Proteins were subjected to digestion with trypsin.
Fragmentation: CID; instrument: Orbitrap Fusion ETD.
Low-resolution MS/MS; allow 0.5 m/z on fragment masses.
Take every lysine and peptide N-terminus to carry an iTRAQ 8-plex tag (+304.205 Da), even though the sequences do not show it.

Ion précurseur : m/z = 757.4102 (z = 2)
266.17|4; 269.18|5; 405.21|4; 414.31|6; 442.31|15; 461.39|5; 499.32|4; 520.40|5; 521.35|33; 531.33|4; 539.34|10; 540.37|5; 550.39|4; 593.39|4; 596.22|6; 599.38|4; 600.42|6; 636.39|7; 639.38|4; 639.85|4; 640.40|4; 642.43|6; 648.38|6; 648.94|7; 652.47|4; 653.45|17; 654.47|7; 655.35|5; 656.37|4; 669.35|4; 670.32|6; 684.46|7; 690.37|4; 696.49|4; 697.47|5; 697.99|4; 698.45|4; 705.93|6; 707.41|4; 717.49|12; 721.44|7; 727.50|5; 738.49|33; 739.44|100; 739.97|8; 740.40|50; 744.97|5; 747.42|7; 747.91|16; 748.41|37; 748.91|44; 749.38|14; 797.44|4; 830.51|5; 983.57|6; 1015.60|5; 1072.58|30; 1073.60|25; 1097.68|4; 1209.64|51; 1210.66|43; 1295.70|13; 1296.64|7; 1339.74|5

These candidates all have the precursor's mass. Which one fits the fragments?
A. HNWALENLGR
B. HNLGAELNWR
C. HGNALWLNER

Answer: C
b and y ions that find a matching peak: 4 for A, 8 for B and 13 for C.

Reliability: 0.99
Identified fragments: a(1) at 414.31 | b(1) at 442.31 | b(2) at 499.32 | y(4) at 531.33 | b(4) at 684.46 | y(5) at 717.49 | p-H2O(2+) at 748.41 | b(5) at 797.44 | y(6) at 830.51 | b(6) at 983.57 | y(8) at 1015.60 | y(9) at 1072.58 | y(9) isotope at 1073.60 | b(9) at 1339.74